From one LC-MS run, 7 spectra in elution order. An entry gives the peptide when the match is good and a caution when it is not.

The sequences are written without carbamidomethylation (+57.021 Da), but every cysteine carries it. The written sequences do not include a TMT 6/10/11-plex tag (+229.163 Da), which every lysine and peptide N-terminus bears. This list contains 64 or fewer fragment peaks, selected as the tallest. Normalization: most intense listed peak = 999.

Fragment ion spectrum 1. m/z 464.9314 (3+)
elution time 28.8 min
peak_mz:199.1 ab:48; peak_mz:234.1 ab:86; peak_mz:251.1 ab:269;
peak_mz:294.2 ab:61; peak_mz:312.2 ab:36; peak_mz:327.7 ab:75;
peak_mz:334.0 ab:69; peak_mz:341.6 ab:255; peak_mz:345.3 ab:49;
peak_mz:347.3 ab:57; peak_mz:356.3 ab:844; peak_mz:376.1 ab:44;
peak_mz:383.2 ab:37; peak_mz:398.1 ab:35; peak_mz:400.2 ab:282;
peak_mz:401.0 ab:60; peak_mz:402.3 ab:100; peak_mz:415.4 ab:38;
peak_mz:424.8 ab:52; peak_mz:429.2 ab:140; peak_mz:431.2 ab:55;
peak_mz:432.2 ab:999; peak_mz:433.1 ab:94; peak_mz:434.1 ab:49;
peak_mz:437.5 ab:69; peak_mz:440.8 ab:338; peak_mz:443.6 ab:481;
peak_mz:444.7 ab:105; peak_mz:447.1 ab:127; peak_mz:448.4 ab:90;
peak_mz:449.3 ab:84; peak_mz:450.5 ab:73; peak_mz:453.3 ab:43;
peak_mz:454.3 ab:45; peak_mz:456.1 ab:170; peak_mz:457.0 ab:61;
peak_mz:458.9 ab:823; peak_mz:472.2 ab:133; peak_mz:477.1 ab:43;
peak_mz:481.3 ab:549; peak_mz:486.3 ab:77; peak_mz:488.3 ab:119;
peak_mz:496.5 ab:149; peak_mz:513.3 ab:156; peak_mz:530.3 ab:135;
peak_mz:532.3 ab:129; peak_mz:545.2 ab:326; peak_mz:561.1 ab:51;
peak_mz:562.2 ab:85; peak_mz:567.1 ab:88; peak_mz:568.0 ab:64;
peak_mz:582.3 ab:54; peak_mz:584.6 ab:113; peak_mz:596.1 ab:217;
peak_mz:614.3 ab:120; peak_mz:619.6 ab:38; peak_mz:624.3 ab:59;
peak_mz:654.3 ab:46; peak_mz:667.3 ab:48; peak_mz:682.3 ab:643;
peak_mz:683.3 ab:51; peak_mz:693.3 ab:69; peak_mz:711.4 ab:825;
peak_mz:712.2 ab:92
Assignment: SDLHPTLPAGR
Match probability: 85%
Alternatives: another sequence or form 15%
Molecular formula: C58[13C]4H102N17[15N]O18 | Cleavages seen: 6 of 10
Assigned peaks: 341.6 is b4 2+ | 356.3 is y7 2+ | 400.2 is y4 | 401.0 is y4 M+1 | 424.8 is y8 2+ | 432.2 is b2 | 433.1 is b2 M+1 | 440.8 is b6 2+ | 458.9 is precursor-H2O 3+ | 472.2 is y9-H2O 2+ | 481.3 is y9 2+ | 488.3 is b7-H2O 2+ | 513.3 is y5 | 545.2 is b3 | 614.3 is y6 | 682.3 is b4 | 683.3 is b4 M+1 | 711.4 is y7 | 712.2 is y7 M+1

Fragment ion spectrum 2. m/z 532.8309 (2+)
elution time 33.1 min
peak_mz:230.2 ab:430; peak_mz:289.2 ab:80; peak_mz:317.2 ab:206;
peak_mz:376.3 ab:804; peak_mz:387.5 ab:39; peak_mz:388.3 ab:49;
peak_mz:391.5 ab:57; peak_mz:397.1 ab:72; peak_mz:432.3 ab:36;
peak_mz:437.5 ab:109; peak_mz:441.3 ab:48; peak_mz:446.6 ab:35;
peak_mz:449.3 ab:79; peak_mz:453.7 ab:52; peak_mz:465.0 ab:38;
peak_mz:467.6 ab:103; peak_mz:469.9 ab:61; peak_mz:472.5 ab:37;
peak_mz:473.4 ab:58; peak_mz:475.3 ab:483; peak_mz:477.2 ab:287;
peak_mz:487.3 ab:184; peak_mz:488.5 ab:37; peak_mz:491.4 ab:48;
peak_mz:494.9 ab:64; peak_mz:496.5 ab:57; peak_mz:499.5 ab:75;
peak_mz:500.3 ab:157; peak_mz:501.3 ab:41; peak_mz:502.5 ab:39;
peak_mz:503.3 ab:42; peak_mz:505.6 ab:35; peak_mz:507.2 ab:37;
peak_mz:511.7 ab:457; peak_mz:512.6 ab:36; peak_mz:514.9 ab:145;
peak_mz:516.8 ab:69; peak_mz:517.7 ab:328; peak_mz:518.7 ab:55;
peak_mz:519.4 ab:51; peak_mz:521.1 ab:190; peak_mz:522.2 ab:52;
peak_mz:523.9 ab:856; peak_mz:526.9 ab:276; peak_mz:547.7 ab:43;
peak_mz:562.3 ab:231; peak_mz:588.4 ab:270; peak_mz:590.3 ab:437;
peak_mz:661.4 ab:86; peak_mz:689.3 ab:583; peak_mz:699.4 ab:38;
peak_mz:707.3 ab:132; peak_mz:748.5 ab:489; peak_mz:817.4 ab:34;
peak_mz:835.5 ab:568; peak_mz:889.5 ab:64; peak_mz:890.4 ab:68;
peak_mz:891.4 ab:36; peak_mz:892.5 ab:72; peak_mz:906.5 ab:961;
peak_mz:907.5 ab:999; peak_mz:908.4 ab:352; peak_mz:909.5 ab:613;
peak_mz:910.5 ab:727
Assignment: unassigned

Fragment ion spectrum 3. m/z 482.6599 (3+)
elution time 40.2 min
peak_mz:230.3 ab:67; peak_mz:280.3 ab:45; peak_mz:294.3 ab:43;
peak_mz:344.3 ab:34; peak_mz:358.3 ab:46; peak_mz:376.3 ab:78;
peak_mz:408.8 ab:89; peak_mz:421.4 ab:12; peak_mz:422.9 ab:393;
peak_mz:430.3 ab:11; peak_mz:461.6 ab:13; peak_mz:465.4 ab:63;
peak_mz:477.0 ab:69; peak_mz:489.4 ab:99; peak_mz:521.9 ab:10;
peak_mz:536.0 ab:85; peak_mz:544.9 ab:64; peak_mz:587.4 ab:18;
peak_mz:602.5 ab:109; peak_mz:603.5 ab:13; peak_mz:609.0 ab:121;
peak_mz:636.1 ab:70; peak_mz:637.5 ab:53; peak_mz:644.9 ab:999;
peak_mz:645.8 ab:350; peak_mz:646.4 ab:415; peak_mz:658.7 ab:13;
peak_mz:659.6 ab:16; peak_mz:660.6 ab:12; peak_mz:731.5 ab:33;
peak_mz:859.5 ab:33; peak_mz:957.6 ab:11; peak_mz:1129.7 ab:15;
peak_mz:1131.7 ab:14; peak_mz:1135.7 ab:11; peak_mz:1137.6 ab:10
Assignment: AEGKIIK
Match probability: 35%
Alternatives: EKAGLLK 15%; EKAGIIK 10%; another sequence or form 40%
Assigned peaks under the best match: 358.3 is y1-H2O | 376.3 is y1 | 422.9 is b4 2+ | 477.0 is precursor-H2O 3+ | 489.4 is y2 | 536.0 is b6 2+ | 602.5 is y3 | 603.5 is y3 M+1 | 957.6 is b5

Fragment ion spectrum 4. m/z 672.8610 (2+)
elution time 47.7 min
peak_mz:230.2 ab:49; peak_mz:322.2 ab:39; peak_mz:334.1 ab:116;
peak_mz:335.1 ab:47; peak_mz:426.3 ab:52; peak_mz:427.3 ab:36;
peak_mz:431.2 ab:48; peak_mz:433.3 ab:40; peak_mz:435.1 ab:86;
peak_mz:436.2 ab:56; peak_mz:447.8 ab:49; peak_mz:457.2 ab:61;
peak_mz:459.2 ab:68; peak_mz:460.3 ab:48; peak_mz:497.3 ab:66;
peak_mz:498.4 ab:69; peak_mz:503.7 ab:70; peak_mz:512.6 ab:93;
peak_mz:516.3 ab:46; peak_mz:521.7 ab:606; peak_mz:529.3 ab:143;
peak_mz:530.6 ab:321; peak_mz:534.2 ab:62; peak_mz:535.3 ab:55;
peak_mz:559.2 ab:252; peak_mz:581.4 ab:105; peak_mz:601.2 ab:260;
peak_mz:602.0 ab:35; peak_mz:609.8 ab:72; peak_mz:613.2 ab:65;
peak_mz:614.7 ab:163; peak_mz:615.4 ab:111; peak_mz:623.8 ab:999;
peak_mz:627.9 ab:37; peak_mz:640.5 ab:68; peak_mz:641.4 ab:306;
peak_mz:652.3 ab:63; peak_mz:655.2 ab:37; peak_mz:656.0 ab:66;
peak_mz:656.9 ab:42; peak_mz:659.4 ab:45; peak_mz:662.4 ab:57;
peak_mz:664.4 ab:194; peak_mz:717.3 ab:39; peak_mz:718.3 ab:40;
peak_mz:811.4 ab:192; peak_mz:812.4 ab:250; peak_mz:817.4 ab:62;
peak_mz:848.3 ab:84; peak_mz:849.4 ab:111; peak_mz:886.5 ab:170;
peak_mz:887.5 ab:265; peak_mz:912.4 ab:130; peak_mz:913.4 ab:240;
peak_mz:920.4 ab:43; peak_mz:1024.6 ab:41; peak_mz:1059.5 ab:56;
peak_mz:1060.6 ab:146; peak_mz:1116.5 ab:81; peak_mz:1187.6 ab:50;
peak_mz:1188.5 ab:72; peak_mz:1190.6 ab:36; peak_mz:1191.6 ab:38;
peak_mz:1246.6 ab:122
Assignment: unidentified

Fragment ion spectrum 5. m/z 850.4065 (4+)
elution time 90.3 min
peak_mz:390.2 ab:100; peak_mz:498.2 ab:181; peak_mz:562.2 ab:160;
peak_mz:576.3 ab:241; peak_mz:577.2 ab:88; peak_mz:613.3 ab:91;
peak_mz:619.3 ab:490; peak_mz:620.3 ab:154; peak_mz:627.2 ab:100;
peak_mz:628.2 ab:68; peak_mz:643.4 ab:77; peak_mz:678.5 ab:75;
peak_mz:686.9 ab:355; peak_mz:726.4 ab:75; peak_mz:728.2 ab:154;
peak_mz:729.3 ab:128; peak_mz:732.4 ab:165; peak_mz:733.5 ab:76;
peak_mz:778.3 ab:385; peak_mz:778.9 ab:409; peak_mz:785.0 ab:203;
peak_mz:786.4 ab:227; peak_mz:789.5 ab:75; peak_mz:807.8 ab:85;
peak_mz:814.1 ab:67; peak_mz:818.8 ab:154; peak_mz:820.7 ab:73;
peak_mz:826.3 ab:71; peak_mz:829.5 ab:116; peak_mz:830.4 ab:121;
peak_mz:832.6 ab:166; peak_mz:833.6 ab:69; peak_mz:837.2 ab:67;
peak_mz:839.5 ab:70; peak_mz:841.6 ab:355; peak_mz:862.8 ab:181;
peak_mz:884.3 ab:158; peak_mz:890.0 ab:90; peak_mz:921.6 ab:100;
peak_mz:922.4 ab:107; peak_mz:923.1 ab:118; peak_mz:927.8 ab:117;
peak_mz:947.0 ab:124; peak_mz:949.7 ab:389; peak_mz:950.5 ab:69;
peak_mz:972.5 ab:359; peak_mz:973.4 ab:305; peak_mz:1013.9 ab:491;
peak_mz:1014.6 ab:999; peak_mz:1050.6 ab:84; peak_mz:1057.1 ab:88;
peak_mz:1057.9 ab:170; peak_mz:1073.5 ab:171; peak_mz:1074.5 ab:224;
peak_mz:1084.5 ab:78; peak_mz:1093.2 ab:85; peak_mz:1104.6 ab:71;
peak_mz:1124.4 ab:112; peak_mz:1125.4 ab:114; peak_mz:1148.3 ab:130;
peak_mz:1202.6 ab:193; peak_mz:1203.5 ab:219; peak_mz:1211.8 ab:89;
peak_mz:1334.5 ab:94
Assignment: none found

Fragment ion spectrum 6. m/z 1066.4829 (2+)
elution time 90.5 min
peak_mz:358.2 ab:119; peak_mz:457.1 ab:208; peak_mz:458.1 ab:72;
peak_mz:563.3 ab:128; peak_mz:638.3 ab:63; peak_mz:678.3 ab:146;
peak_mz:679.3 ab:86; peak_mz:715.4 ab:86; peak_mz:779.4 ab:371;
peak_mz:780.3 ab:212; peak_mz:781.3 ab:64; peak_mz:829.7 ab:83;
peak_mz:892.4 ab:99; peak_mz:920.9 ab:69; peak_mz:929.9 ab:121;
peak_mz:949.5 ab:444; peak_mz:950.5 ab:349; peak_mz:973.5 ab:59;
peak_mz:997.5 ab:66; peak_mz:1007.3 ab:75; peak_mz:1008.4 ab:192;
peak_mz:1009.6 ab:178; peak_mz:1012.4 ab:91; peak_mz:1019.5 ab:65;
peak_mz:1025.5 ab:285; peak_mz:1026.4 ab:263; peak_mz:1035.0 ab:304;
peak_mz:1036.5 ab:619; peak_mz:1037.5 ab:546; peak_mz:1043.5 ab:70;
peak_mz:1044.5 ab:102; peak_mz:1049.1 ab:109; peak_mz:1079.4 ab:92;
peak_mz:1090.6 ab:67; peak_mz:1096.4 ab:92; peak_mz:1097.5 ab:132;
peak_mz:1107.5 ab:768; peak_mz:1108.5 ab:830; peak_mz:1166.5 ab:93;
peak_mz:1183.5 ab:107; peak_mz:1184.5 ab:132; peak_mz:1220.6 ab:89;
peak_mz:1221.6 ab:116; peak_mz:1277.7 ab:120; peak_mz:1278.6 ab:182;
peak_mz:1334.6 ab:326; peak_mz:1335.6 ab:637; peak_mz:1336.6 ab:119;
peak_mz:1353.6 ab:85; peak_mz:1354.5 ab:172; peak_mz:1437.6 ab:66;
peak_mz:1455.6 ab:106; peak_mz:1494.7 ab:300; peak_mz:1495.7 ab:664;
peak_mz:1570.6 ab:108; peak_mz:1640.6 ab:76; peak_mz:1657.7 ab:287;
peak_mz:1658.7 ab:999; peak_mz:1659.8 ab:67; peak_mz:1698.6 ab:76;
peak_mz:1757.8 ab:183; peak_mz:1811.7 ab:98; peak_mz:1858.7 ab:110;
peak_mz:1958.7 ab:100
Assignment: not identified

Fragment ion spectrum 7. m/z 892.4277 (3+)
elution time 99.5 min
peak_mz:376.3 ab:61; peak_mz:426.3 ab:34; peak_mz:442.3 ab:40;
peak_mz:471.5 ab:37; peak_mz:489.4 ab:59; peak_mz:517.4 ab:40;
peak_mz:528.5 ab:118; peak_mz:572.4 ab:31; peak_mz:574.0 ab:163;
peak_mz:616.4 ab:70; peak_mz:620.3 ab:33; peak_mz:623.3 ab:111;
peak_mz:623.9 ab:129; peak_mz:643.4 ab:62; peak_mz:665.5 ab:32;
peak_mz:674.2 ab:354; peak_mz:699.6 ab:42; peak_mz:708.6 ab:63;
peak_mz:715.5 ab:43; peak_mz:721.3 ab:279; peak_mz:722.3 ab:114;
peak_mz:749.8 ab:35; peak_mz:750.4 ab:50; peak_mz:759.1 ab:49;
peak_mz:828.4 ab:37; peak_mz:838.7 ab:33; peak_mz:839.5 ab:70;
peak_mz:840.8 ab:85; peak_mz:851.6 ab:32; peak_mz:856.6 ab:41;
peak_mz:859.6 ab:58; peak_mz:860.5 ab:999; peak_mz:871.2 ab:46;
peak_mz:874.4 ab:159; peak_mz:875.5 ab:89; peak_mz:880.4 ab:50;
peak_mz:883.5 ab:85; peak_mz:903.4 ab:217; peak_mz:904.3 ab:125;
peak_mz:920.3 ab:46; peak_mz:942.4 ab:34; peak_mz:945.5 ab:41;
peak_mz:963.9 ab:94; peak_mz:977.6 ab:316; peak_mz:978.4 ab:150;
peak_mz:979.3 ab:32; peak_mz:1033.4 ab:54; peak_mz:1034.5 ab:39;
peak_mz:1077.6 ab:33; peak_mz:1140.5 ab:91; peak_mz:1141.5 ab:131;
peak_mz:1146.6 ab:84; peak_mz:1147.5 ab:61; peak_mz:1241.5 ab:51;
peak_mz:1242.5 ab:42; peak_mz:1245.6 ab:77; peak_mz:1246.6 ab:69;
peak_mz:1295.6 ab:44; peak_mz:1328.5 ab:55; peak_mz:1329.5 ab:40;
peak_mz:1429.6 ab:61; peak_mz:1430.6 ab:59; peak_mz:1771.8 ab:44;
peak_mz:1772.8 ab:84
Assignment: not identified

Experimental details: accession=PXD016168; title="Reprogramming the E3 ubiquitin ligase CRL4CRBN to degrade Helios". The sample was taken from Homo sapiens. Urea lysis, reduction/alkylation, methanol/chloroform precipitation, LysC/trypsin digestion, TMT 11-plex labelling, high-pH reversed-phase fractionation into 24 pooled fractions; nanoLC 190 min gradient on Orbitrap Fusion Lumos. Sample conditions: run type: fraction series; strain: Jurkat; material: cells; health: T-cell acute lymphoblastic leukemia cell line; time: 4 hours; tmt channels: vehicle (DMSO) x3, ALV1 1 µM, ALV2 1 µM; fraction: 6. The sample was digested using trypsin. Instrument: Orbitrap Fusion Lumos; fragmentation: CID. Fragment tolerance: 0.5 m/z.